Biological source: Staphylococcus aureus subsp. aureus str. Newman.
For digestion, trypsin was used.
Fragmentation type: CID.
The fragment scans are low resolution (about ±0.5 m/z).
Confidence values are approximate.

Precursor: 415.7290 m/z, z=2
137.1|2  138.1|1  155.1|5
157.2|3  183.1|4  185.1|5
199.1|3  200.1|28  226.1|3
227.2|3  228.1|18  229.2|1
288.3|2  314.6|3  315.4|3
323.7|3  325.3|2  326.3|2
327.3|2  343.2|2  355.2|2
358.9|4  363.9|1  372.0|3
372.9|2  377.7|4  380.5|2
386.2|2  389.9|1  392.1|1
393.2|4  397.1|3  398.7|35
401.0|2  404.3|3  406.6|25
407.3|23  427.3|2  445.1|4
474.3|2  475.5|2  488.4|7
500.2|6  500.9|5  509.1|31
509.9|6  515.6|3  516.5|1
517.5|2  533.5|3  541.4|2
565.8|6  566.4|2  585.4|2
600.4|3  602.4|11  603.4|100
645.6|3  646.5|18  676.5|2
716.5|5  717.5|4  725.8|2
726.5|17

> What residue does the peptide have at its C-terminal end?
Lysine [K].

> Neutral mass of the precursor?
The m/z less the proton mass (1.00728), all multiplied by 2, is 829.443 Da.

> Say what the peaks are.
{"155.1": "y1+ +K[+8.0142]", "226.1": "y2+ +A", "603.4": "y5+ +DYV", "716.5": "y6+ +L", "228.1": "b2+ +NL", "676.5": "b6+", "137.1": "y1-H2O+", "585.4": "y5-H2O+", "200.1": "a2+", "406.6": "p-H2O++"}

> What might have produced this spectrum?
NLDYVAK[+8.0142]
P(correct): 99%

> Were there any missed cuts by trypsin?
There are none.

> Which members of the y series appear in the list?
y1, y2, y5 and y6.